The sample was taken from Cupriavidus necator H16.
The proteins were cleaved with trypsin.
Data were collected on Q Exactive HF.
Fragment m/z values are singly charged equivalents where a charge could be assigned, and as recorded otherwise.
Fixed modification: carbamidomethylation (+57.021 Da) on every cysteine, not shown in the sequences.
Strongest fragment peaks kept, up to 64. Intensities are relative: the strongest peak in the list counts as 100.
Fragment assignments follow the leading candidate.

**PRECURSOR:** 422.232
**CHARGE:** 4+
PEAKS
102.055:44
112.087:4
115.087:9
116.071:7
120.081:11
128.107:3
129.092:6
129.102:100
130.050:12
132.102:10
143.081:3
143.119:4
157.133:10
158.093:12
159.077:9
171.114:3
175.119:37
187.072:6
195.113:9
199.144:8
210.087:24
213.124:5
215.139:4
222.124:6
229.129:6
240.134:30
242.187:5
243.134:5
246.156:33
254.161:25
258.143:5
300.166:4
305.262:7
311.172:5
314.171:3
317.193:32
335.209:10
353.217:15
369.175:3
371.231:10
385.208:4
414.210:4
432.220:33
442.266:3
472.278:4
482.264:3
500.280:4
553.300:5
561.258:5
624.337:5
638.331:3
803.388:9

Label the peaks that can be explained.
175.119,y1
246.156,y2
317.193,y3
432.220,y4
561.258,y5
803.388,y7
258.143,b2
371.231,b3
442.266,b8²⁺
158.093,y1-NH3
229.129,y2-NH3
300.166,y3-NH3
414.210,y4-H2O
240.134,b2-H2O
353.217,b3-H2O
482.264,b4-H2O
553.300,b5-H2O
624.337,b6-H2O
102.055,a1
115.087,int AA-CO
143.081,int AA
159.077,int DA-CO
187.072,int DA
215.139,int IE-CO
242.187,int KI
243.134,int IE
314.171,int IEA
385.208,int IEAA
112.087,imm R-NH3

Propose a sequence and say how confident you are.
EKIEAAIKELEDAAR
Match probability: 99%

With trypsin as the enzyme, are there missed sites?
The peptide has 2, after K2 and K8.